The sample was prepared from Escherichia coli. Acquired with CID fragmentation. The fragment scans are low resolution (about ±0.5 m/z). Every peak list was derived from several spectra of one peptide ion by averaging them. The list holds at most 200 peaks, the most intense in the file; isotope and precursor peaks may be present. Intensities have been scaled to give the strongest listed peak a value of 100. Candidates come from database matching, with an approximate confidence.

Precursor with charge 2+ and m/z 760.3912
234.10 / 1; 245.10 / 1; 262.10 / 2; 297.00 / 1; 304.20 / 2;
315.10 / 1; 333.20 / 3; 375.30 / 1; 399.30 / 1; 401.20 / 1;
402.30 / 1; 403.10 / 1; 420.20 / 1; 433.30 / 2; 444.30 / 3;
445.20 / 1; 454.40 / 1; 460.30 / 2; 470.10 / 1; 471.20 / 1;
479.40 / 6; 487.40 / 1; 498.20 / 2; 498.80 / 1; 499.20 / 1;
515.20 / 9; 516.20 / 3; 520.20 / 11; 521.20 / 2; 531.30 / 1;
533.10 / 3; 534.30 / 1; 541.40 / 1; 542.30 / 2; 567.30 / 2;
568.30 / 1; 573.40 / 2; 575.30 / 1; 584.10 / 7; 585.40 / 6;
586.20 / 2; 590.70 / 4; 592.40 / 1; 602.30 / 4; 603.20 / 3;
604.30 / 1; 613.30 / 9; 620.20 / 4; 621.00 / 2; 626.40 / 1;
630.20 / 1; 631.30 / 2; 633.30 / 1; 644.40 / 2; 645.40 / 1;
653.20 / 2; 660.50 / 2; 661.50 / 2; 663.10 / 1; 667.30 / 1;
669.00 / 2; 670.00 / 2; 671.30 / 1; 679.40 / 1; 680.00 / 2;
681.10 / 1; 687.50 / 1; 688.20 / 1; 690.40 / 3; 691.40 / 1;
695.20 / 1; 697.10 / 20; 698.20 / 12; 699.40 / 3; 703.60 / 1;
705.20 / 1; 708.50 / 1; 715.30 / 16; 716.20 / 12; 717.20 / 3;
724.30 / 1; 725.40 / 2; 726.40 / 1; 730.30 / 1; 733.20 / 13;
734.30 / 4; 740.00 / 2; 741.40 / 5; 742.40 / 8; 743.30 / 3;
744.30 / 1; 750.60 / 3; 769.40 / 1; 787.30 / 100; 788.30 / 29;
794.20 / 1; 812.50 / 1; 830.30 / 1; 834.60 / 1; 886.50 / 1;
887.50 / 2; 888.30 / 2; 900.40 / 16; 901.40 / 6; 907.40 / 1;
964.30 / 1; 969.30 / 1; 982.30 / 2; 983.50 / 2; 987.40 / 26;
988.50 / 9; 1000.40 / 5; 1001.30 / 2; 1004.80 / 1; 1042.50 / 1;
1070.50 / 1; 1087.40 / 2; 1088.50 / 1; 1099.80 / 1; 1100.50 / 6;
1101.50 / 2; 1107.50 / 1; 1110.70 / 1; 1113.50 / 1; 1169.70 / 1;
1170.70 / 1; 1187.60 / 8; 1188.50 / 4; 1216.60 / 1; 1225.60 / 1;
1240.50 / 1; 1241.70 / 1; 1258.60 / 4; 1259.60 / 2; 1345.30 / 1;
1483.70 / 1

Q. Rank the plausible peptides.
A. NFASLSLPGLSEER (near certain, 99%)

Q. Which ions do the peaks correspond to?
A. y4 520.20, y6 690.40, y7 787.30, y8 900.40, y9 987.40, y10 1100.50, y11 1187.60, y12 1258.60, b2 262.10, b3 333.20, b5 533.10, b6 620.20, b7 733.20, b10 1000.40, b5-H2O 515.20, b6-H2O 602.30, b7-H2O 715.30, y4 iso1 521.20, y6 iso1 691.40, b7 iso1 734.30, y7 iso1 788.30, y8 iso1 901.40, y9 iso1 988.50, b10 iso1 1001.30, y10 iso1 1101.50, y12 iso1 1259.60

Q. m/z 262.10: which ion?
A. The identity of the m/z 262.10 peak is b2: the first 2 residues (NF), charge 1+.

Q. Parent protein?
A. Exopolyphosphatase (ppx, P0AFL6), residues 254 to 267.

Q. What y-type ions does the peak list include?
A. y4, y6, y7, y8, y9, y10, y11 and y12.

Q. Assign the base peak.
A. The peak at m/z 787.30 comes from y7, that is, the last 7 residues (PGLSEER), charge 1+.